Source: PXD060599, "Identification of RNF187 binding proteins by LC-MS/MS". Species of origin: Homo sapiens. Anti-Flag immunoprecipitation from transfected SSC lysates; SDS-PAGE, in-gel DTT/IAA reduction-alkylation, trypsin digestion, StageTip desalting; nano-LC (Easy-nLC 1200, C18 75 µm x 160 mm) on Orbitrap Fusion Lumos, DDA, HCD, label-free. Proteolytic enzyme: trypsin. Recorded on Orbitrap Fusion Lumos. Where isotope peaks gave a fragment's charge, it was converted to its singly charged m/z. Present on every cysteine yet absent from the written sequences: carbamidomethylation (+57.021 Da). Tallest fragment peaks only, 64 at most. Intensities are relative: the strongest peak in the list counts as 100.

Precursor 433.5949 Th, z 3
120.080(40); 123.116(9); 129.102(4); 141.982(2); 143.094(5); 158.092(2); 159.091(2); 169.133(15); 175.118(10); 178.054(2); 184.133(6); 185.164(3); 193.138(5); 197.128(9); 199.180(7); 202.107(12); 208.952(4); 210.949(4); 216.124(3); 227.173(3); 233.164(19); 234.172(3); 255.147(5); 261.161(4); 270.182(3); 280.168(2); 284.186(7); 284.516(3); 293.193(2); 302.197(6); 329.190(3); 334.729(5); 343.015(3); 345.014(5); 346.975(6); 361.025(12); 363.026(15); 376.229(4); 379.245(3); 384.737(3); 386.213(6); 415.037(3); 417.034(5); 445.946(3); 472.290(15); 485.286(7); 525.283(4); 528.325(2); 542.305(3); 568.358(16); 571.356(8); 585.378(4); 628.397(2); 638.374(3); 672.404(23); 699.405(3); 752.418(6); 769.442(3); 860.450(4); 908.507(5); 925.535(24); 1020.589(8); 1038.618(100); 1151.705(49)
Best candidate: FLLK(fo)NLRPNR
Conf.: fairly high
Molecular formula: C59H99N19O14; Monoisotopic mass: 1297.7619 Da; Cleavages seen: 7 of 9; Species: Homo sapiens; Measured neutral mass: 1297.763 Da
Fragment ions: 175.118 -> y1, 386.213 -> y3, 542.305 -> y4, 769.442 -> y6, 925.535 -> y7, 1038.618 -> y8, 1151.705 -> y9, 261.161 -> b2, 158.092 -> y1-NH3, 525.283 -> y4-NH3, 638.374 -> y5-NH3, 752.418 -> y6-NH3, 908.507 -> y7-NH3, 233.164 -> a2, 199.180 -> int(LL-CO), 227.173 -> int(LL), 270.182 -> int(LK(fo)), 120.080 -> Imm-F